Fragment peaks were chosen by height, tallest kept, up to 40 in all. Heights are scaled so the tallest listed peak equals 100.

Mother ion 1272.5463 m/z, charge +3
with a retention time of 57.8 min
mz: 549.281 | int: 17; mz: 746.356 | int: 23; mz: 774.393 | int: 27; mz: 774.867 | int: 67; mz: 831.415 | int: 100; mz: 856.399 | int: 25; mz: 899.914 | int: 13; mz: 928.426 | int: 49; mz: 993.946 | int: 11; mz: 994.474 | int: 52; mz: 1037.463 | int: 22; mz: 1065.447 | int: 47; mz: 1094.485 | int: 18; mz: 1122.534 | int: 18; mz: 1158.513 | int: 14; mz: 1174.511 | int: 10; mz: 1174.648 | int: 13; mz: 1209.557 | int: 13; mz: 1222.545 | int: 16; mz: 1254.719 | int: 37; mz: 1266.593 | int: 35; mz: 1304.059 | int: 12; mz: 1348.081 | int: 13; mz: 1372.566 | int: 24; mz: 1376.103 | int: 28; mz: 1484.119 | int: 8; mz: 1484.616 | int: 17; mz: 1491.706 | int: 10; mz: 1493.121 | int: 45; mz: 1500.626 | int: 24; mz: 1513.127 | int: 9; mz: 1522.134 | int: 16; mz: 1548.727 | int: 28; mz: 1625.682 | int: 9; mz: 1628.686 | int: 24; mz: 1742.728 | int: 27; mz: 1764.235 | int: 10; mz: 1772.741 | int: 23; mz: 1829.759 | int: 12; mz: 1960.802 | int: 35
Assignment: (pyro)-QPSGGQM(ox)HSGVGSYQQNSMGSYGPQGSQYGPQGGYPR (prob. 0.99)
Modifications: cyclisation to pyroglutamate on the N-terminus and oxidation on M7; Molecular formula: C160H231N49O57S2; Calculated monoisotopic mass: 3814.6125 Da; Mass error: +1.2 ppm; Matched intensity: 89%; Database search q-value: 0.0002; Protein match: AT-rich interactive domain-containing protein 1A (Arid1a, A2BH40)
Peak identities: 549.281 = y5 | 746.356 = y14++ | 774.393 = y7 | 774.867 = y15++ | 831.415 = y8 | 856.399 = y16++ | 899.914 = y17++ | 928.426 = y18++ | 993.946 = y19++ | 994.474 = y9 | 1037.463 = y20++ | 1065.447 = b11 | 1094.485 = y21++ | 1122.534 = y10 | 1158.513 = y22++ | 1222.545 = y23++ | 1266.593 = y12 | 1372.566 = b14 | 1376.103 = y26++ | 1484.119 = b29-H2O++ | 1484.616 = b29-NH3++ | 1491.706 = y14 | 1493.121 = b29++ | 1500.626 = b15 | 1513.127 = b30-NH3++ | 1548.727 = y15 | 1625.682 = b32-NH3++ | 1628.686 = b16 | 1742.728 = b17 | 1764.235 = b35-NH3++ | 1772.741 = b35++ | 1829.759 = b18 | 1960.802 = b19

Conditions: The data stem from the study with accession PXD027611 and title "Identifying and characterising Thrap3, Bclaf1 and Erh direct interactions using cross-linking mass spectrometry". Taxonomy: Mus musculus. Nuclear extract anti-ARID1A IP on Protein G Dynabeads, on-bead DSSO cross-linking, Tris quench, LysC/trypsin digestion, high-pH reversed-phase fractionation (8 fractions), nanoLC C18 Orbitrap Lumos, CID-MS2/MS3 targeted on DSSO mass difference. Sample conditions: strain: mouse embryonic stem cells; material: nuclear extract; treatment: DSSO cross-linking; extract: anti-ARID1A immunoprecipitation, high-pH reversed-phase fractionated. Digestion of the proteins employed trypsin. Instrument: Orbitrap Fusion Lumos (fragmentation by CID).